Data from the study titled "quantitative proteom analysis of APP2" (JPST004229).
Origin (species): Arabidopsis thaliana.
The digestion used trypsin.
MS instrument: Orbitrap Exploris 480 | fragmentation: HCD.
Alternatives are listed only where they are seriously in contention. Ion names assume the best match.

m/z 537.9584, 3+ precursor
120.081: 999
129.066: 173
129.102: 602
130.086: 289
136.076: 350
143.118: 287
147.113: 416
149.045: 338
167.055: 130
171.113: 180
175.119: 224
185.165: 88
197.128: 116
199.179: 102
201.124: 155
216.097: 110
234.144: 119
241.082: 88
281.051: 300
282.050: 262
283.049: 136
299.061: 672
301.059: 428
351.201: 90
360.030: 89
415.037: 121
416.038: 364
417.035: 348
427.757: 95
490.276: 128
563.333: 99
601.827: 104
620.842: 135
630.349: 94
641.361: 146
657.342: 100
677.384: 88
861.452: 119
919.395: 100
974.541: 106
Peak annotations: {"147.11": "y1 +K", "234.14": "y2 +S", "427.76": "y8++", "563.33": "y11++ +TGL", "620.84": "y12++ +D", "677.38": "y13++ +L", "129.10": "y1-H2O", "130.09": "y1-NH3", "241.08": "b2-H2O"}
Possible peptides:
1. EELDTGLHALSIVSK: 0.90
Modified residues: none; Chemical formula: C70H118N18O25; Calculated monoisotopic mass: 1610.8516 Da; Share of listed intensity explained: 22%; Bond coverage: 6 of 14; Protein: Protein BOLA1, chloroplastic (BOLA1, Q682I1); Observed mass: 1610.853 Da